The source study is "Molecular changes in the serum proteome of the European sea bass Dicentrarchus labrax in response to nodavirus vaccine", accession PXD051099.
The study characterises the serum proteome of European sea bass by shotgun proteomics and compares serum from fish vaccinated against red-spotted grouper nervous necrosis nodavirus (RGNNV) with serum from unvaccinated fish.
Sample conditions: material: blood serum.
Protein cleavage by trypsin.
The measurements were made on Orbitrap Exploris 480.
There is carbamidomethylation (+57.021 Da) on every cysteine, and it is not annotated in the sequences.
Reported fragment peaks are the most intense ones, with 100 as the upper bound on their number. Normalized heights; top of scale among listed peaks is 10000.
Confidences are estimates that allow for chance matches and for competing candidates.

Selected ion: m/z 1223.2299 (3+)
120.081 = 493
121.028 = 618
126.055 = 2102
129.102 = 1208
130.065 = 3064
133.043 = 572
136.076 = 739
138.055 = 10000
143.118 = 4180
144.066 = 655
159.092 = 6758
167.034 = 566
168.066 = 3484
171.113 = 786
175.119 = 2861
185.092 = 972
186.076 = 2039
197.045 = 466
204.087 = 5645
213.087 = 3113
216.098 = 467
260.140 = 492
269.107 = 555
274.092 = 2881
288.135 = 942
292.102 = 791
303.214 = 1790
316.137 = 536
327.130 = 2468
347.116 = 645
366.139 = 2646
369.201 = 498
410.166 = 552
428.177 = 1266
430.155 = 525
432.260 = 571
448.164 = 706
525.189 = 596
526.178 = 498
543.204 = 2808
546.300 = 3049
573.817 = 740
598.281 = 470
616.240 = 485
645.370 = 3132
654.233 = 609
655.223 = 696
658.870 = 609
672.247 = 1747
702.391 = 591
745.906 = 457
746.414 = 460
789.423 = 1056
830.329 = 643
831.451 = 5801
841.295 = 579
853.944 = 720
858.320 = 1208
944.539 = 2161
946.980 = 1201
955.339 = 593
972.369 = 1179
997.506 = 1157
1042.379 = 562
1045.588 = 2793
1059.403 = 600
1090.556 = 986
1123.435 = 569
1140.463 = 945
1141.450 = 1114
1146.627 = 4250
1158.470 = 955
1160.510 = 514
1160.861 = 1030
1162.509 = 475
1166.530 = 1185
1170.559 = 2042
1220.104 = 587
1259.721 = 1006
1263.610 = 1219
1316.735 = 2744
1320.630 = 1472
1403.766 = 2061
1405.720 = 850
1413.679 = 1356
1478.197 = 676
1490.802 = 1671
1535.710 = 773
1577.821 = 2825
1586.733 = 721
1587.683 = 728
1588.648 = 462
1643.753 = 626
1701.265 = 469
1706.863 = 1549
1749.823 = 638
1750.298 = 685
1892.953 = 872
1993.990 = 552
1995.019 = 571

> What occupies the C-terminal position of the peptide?
It is arginine (R).

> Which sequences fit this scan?
GLPDNTDEWNSVCWTWESSSGLTTLWVNEKR
Probability: 99%

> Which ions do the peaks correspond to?
175.119 (y1+), 303.214 (y2+), 432.260 (y3+), 546.300 (y4+), 645.370 (y5+), 831.451 (y6+), 944.539 (y7+), 1045.588 (y8+), 1146.627 (y9+), 573.817 (y9++), 1259.721 (y10+), 1316.735 (y11+), 658.870 (y11++), 1403.766 (y12+), 702.391 (y12++), 1490.802 (y13+), 745.906 (y13++), 1577.821 (y14+), 789.423 (y14++), 1706.863 (y15+), 853.944 (y15++), 1892.953 (y16+), 946.980 (y16++), 1993.990 (y17+), 997.506 (y17++), 1090.556 (y18++), 1170.559 (y19++), 1220.104 (y20++), 1263.610 (y21++), 1320.630 (y22++), 1413.679 (y23++), 1478.197 (y24++), 1535.710 (y25++), 1166.530 (y29+++), 171.113 (b2+), 598.281 (b6+), 143.118 (a2+), 185.092 (internal PD-CO), 213.087 (internal PD), 216.098 (internal NT), 260.140 (internal WT-CO), 288.135 (internal WT), 327.130 (internal PDN), 347.116 (internal CW), 428.177 (internal PDNT), 430.155 (internal CWT-H2O), 448.164 (internal CWT), 543.204 (internal PDNTD), 672.247 (internal PDNTDE), 133.043 (imm(C(cam))), 159.092 (imm(W)), 746.414 (y13++ M+1)